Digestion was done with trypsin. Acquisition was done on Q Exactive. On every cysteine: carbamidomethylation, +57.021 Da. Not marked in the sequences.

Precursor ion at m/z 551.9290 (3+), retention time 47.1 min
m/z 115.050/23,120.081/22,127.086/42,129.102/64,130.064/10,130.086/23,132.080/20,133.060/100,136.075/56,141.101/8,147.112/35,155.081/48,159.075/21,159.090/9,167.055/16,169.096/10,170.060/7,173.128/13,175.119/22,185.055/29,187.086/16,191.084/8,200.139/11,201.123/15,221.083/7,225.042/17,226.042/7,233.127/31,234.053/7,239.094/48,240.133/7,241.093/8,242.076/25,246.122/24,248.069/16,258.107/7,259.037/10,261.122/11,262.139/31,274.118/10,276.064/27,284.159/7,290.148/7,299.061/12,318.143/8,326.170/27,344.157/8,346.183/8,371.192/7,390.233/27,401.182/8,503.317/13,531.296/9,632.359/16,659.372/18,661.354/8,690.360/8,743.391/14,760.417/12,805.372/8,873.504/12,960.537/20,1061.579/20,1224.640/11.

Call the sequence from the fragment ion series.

In neutral form, the 3+ precursor at m/z 551.9290 has a mass of 1652.765 Da.

y ions read from the C-terminal end; the starting point is water plus a proton (19.018):
y1 147.112: +128.094 = K
y2 262.139: +115.027 = D
y3 390.233: +128.094 = K
y4 503.317: +113.084 = L/I
y5 632.359: +129.042 = E
y6 760.417: +128.058 = Q
y7 873.504: +113.087 = L/I
y8 960.537: +87.033 = S
y9 1061.579: +101.042 = T
y10 1224.640: +163.061 = Y
Remaining mass between the last y ion and MH+: 429.13 = a gap, not read here

These singly charged ions give only part of the sequence: [gap 429.13]YTSLQELKDK. I and L are not distinguished.

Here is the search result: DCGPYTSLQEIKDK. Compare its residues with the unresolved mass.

- DC[Carbamidomethyl]GP: calculated 429.132, observed 429.13
Its calculated mass is 1652.772 Da, and the precursor gives 1652.765.

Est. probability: 99%
Peak identities:
ion	m/z
y1-H2O	129.102
y1-NH3	130.086
imm Y	136.075
y1	147.112
a2	248.069
y2	262.139
b2	276.064
int. GPY	318.143
int. LQE	371.192
y3	390.233
y4	503.317
y9 2+	531.296
y5	632.359
y11 2+	661.354
y6-NH3	743.391
y6	760.417
y7	873.504
y8	960.537
y9	1061.579
y10	1224.640